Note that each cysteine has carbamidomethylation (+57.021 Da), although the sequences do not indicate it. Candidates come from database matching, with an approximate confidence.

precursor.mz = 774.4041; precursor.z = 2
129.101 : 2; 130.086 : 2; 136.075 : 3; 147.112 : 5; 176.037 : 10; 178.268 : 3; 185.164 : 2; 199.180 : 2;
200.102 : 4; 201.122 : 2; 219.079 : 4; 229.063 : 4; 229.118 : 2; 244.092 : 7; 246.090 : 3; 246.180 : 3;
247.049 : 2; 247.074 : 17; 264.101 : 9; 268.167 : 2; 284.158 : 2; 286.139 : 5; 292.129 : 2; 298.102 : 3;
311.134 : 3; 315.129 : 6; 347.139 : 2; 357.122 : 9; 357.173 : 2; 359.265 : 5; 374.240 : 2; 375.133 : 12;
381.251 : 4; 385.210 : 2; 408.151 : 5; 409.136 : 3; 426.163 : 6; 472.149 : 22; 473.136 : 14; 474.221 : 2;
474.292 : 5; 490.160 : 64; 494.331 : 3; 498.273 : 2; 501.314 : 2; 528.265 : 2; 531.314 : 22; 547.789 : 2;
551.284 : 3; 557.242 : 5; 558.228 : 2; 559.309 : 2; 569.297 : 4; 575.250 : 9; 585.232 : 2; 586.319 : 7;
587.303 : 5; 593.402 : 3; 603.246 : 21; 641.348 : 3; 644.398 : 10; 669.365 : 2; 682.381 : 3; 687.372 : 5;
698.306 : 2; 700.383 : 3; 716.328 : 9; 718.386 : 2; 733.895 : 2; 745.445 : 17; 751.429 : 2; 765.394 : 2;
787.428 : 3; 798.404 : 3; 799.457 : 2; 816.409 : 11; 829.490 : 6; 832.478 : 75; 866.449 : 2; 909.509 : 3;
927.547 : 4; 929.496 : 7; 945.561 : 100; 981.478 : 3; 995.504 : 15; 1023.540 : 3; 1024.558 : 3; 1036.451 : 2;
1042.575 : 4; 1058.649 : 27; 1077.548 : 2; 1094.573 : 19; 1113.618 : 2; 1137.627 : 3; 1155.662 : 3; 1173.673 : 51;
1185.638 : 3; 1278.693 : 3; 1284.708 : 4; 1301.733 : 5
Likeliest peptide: [Formyl]-M[Oxidation]AQDIISTIGDLVK 75%
Precursor neutral mass: 1546.794 Da
Ion assignments:
- 129.101: y1-H2O
- 130.086: y1-NH3
- 147.112: y1
- 176.037: b1
- 200.102: internal AQ
- 201.122: internal IS
- 219.079: a2
- 229.063: b2-H2O
- 229.118: internal DI
- 244.092: internal QD
- 246.180: y2
- 247.074: b2
- 286.139: internal IGD
- 311.134: b3-CH4SO
- 315.129: internal AQD
- 347.139: a3
- 357.122: b3-H2O
- 359.265: y3
- 375.133: b3
- 385.210: internal GDLV
- 426.163: b4-CH4SO
- 472.149: b4-H2O
- 473.136: b4-NH3
- 474.292: y4
- 490.160: b4
- 531.314: y5
- 575.250: a5
- 585.232: b5-H2O
- 603.246: b5
- 644.398: y6
- 716.328: b6
- 745.445: y7
- 765.394: p-H2O++
- 832.478: y8
- 927.547: y9-H2O
- 945.561: y9
- 1058.649: y10
- 1155.662: y11-H2O
- 1173.673: y11
- 1284.708: y12-NH3
- 1301.733: y12

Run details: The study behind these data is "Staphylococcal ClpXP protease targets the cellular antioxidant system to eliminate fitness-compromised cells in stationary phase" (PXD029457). The biological source of the sample is Staphylococcus aureus. 100 µg protein reduced (DTT), alkylated (iodoacetamide), trypsin digested, C18 cleaned; 500 ng on 50 cm PepMap C18 nanoLC, 155 min gradient; Orbitrap Fusion Lumos DDA, HCD, MS1 120k, MS2 30k. Peptides were produced with trypsin as the protease. Spectra were acquired on Orbitrap Fusion Lumos.